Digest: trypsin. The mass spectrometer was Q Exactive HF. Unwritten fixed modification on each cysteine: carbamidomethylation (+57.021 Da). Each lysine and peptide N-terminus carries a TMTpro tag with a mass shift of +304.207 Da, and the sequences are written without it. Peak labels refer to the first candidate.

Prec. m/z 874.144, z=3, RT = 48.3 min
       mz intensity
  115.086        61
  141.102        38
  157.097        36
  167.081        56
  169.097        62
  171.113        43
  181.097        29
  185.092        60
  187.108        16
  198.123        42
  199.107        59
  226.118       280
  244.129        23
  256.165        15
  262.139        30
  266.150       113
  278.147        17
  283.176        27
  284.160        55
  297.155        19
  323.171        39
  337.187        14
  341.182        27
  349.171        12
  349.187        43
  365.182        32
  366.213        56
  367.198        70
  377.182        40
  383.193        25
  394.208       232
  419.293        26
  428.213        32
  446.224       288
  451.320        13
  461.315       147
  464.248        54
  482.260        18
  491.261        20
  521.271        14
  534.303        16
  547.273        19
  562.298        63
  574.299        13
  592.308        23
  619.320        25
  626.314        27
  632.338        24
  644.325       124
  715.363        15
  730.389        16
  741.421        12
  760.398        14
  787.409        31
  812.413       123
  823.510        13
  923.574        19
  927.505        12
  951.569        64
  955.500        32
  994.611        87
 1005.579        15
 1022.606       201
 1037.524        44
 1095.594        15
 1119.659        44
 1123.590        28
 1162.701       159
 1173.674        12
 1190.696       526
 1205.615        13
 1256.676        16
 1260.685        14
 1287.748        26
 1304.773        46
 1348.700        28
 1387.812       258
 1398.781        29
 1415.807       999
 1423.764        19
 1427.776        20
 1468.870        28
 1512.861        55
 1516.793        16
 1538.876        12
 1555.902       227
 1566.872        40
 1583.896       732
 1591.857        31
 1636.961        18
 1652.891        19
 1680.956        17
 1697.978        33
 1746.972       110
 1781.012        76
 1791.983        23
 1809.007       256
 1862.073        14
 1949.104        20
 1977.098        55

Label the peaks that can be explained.
mz,ion
141.102,internal-PA-CO
157.097,internal-VG
167.081,internal-PS-H2O
169.097,internal-PA
171.113,internal-PT-CO
181.097,internal-PT-H2O
185.092,internal-PS
187.108,internal-SV
198.123,internal-PQ-CO
199.107,internal-PT
226.118,internal-PQ
244.129,y3-H2O
262.139,y3
266.150,internal-PPA
284.160,internal-PSV
297.155,internal-PAQ
323.171,internal-PQP
337.187,internal-APAP
341.182,internal-PSVG
349.171,y4
367.198,internal-PAPT
383.193,internal-PTPS
394.208,internal-PPAQ
428.213,y5-H2O
446.224,y5
461.315,b1
464.248,internal-PAPTP
482.260,internal-PTPSV
491.261,internal-PPPAQ
547.273,y6
562.298,internal-PPPAQA
592.308,internal-PQPAPT
619.320,internal-PQPAPQ
626.314,y7-H2O
644.325,y7
715.363,y8
812.413,y9
823.510,b5
923.574,a6
951.569,b6
994.611,a7
1005.579,b7-NH3
1022.606,b7
1037.524,y11
1119.659,b8
1162.701,a9
1173.674,b9-NH3
1190.696,b9
1205.615,y13
1287.748,b10
1387.812,a11
1398.781,b11-NH3
1415.807,b11
1512.861,b12
1555.902,a13
1566.872,b13-NH3
1583.896,b13
1680.956,b14
1781.012,a15
1791.983,b15-NH3
1809.007,b15
1949.104,a17
1977.098,b17

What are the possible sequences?
1) RPPPAQAPAPQPAPQPAPTPSVGS | firm

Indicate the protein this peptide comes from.
Synapsin-2 (Syn2, Q63537), residues 59 to 82.

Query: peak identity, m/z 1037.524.
m/z: 1037.524 | Ion: y11 | Description: the last 11 residues (PQPAPTPSVGS), charge 1+